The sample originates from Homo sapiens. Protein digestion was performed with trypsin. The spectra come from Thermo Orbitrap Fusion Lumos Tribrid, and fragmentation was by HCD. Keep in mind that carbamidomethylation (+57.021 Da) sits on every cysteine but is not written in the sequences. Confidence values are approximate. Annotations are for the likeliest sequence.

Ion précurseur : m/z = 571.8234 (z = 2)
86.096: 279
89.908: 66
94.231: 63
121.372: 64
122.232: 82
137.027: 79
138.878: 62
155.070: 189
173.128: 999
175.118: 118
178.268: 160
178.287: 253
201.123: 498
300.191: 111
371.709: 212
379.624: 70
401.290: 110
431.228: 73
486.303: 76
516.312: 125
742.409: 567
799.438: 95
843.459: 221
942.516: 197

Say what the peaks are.
175.118  y1 +R
401.290  y3 +IL
516.312  y4 +D
742.409  y6 +PE
371.709  y6 2+
843.459  y7 +T
942.516  y8 +V
201.123  b2 +SI
300.191  b3 +V
173.128  a2
86.096  imm. L/I

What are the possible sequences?
SIVTPEDILR 99%

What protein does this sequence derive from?
Ubiquitin carboxyl-terminal hydrolase 14 (USP14, P54578), residues 456 to 465.